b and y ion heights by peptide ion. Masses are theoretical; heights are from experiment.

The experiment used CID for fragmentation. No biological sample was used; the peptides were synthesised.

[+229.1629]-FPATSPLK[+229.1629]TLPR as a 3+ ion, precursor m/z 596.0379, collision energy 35
175.119 2 y1
272.172 4 y2
377.239 34 b1
385.256 4 y3
422.284 3 y5 2+
474.291 1 b2
486.303 5 y4
527.353 15 y7 2+
545.328 10 b3
570.869 5 y8 2+
621.393 5 y9 2+
646.376 4 b4
650.905 6 b8 2+
656.911 4 y10 2+
701.429 16 b9 2+
705.438 100 y11 2+
733.408 8 b5
757.971 30 b10 2+
806.497 8 b11 2+
830.461 2 b6
843.561 2 y5
943.545 1 b7
1053.698 3 y7
1140.730 1 y8
1241.778 1 y9

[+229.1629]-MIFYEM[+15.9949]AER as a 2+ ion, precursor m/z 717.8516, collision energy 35
304.162 2 y2
361.211 53 b1
375.199 5 y3
474.295 57 b2
522.234 22 y4
621.363 40 b3
651.277 3 y5
784.427 32 b4
814.340 11 y6
913.469 100 b5
961.408 35 y7
1060.505 12 b6
1074.492 28 y8
1131.542 8 b7
1260.584 28 b8

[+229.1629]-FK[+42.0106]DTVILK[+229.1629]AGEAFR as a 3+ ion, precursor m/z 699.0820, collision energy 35
322.187 2 y2
377.239 8 b1
382.213 3 b4 2+
393.224 27 y3
431.747 1 b5 2+
488.289 2 b6 2+
504.295 8 y7 2+
522.267 2 y4
544.831 1 b7 2+
547.344 10 b2
560.837 10 y8 2+
579.289 11 y5
617.379 12 y9 2+
650.326 20 y6
662.371 66 b3
666.914 5 y10 2+
717.438 100 y11 2+
723.460 45 b8 2+
758.979 22 b9 2+
763.419 11 b4
774.951 15 y12 2+
787.490 10 b10 2+
852.011 86 b11 2+
860.004 32 y13 2+
862.487 21 b5
887.529 41 b12 2+
961.064 36 b13 2+
975.571 13 b6
1007.584 8 y7
1088.655 5 b7
1120.668 8 y8
1233.752 6 y9
1548.895 1 y12

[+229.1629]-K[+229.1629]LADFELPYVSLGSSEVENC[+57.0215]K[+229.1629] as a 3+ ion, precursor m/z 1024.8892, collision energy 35
376.276 9 y1
443.792 16 b4 2+
517.326 2 b5 2+
536.306 14 y2
581.847 23 b6 2+
587.428 2 b1
591.287 1 y8 2+
619.798 4 y9 2+
638.389 62 b7 2+
650.349 28 y3
676.340 5 y10 2+
686.916 10 b8 2+
700.512 1 b2
719.856 7 y11 2+
768.447 48 b9 2+
769.390 14 y12 2+
771.549 2 b3
779.392 40 y4
817.982 100 b10 2+
850.922 1 y13 2+
861.498 47 b11 2+
878.460 34 y5
886.576 9 b4
899.448 34 y14 2+
918.040 27 b12 2+
946.550 64 b13 2+
955.990 4 y15 2+
990.066 40 b14 2+
1007.503 20 y6
1033.645 4 b5
1094.046 1 y17 2+
1094.535 25 y7
1098.104 49 b16 2+
1147.638 62 b17 2+
1162.687 11 b6
1181.567 28 y8
1212.159 40 b18 2+
1238.588 59 y9
1243.620 2 y20 2+
1269.181 20 b19 2+
1275.771 50 b7
1349.196 20 b20 2+
1351.672 12 y10
1438.704 36 y11
1535.887 5 b9
1537.773 8 y12
1634.956 9 b10
1700.836 2 y13
1721.988 4 b11
1797.889 10 y14
1835.072 2 b12
1892.093 2 b13
1910.973 1 y15

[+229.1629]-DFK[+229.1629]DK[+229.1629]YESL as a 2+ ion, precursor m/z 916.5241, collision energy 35
345.197 7 b1
482.779 6 b4 2+
492.266 2 b2
661.408 15 b5 2+
670.895 2 y7 2+
742.939 21 b6 2+
744.429 100 y8 2+
807.461 62 b7 2+
849.523 7 b3
850.977 18 b8 2+
868.498 88 y5
964.550 86 b4
983.525 6 y6
1340.783 3 y7
1487.851 9 y8

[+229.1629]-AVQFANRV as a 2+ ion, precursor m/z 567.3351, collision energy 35
230.137 38 y4 2+
301.207 50 b1
400.276 38 b2
508.796 100 b7 2+
528.334 75 b3
606.336 25 y5
675.403 62 b4
734.394 50 y6
746.440 62 b5
833.463 50 y7
860.483 38 b6

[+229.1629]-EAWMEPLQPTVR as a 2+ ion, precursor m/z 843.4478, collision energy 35
359.213 22 b1
430.250 25 b2
472.288 18 y4
600.346 5 y5
616.329 34 b3
713.430 2 y6
747.370 33 b4
810.483 100 y7
876.412 75 b5
939.526 26 y8
973.465 4 b6
1070.566 36 y9
1086.549 12 b7
1214.608 33 b8
1256.646 28 y10
1311.661 1 b9
1327.683 28 y11
1412.708 2 b10
1511.777 5 b11

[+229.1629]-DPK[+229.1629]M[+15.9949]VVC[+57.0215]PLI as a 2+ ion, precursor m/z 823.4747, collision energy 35
342.239 10 y3
345.197 40 b1
502.269 15 y4
523.309 15 b5 2+
572.844 30 b6 2+
652.859 100 b7 2+
701.385 15 b8 2+
757.927 75 b9 2+
799.508 5 b3
1045.612 5 b5
1144.680 25 b6
1301.752 30 y9
1304.711 10 b7

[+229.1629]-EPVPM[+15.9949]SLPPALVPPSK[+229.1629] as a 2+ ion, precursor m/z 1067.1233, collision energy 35
359.213 4 b1
376.276 4 y1
456.266 3 b2
463.308 3 y2
555.334 13 b3
560.361 7 y3
567.858 2 y9 2+
657.413 100 y4
756.482 7 y5
789.960 2 y13 2+
799.422 2 b5
869.566 3 y6
886.454 4 b6
888.021 4 y15 2+
940.603 2 y7
999.538 36 b7
1037.656 5 y8
1096.591 1 b8
1134.708 47 y9
1247.792 2 y10
1264.681 2 b10
1334.824 2 y11
1377.765 5 b11
1476.833 41 b12
1578.913 7 y13
1775.034 3 y15

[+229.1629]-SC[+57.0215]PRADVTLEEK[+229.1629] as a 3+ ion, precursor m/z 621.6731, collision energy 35
317.202 2 b1
365.697 9 b4 2+
376.276 17 y1
401.216 3 b5 2+
458.729 100 b6 2+
474.284 1 y6 2+
477.233 7 b2
505.318 18 y2
508.263 7 b7 2+
531.798 3 y7 2+
558.787 8 b8 2+
567.316 1 y8 2+
574.286 3 b3
634.361 16 y3
645.367 1 y9 2+
679.850 20 b10 2+
693.893 5 y10 2+
730.387 4 b4
744.372 16 b11 2+
747.445 12 y4
773.908 4 y11 2+
801.424 2 b5
848.493 11 y5
916.451 3 b6
947.561 23 y6
1015.519 1 b7
1062.588 2 y7
1133.625 2 y8

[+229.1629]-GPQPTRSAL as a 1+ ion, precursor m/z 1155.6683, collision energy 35
384.244 3 b2
446.272 7 y4
512.303 100 b3
547.320 1 y5
609.356 8 b4
644.373 31 y6
710.403 31 b5
772.431 1 y7
866.505 80 b6
869.484 31 y8
953.537 45 b7
1024.574 48 b8